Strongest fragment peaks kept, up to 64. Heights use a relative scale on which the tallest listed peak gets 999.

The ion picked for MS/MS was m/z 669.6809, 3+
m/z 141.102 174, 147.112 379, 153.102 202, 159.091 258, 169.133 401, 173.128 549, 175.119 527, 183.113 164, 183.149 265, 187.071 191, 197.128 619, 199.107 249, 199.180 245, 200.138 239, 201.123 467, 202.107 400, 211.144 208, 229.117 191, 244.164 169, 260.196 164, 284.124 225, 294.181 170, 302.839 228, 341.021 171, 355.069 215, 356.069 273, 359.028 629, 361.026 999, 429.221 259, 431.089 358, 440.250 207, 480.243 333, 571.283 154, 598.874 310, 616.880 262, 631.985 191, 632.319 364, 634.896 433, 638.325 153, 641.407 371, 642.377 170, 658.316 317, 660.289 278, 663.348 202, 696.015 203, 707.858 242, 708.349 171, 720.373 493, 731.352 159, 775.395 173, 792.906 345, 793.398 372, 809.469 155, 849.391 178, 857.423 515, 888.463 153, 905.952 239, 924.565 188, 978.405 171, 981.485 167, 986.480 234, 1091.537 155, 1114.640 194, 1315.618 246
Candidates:
  [Delta:H(2)C(2)]-IGPEGLVTEVEHGGFLGNR | 0.85
Mods: an acetaldehyde adduct on the N-terminus; Calculated monoisotopic mass: 2006.0221 Da; Precursor mass error: -0.6 ppm; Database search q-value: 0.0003; Species: Mus musculus
Peak identities:
m/z 141.102 174 ?, 147.112 379 ?, 153.102 202 ?, 159.091 258 ?, 169.133 401 a2, 173.128 549 ?, 175.119 527 y1, 183.113 164 ?, 183.149 265 ?, 187.071 191 ?, 197.128 619 b2, 199.107 249 ?, 199.180 245 ?, 200.138 239 ?, 201.123 467 ?, 202.107 400 ?, 211.144 208 ?, 229.117 191 ?, 244.164 169 ?, 260.196 164 ?, 284.124 225 internal GPE, 294.181 170 b3, 302.839 228 ?, 341.021 171 ?, 355.069 215 ?, 356.069 273 ?, 359.028 629 ?, 361.026 999 ?, 429.221 259 y8 2+, 431.089 358 ?, 440.250 207 ?, 480.243 333 b5, 571.283 154 ?, 598.874 310 ?, 616.880 262 ?, 631.985 191 ?, 632.319 364 ?, 634.896 433 ?, 638.325 153 ?, 641.407 371 ?, 642.377 170 ?, 658.316 317 y12 2+, 660.289 278 ?, 663.348 202 y6, 696.015 203 ?, 707.858 242 y13 2+, 708.349 171 ?, 720.373 493 y7, 731.352 159 ?, 775.395 173 ?, 792.906 345 y15 2+, 793.398 372 ?, 809.469 155 ?, 849.391 178 ?, 857.423 515 y8, 888.463 153 ?, 905.952 239 y17 2+, 924.565 188 ?, 978.405 171 ?, 981.485 167 ?, 986.480 234 y9, 1091.537 155 ?, 1114.640 194 ?, 1315.618 246 y12

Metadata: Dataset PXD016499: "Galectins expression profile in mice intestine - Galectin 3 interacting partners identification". organism=Mus musculus. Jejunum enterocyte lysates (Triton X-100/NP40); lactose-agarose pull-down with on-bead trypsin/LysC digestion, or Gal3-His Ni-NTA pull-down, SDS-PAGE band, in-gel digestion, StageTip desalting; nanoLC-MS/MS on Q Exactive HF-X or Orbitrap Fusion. The sample was digested using trypsin. The fragmentation method was HCD.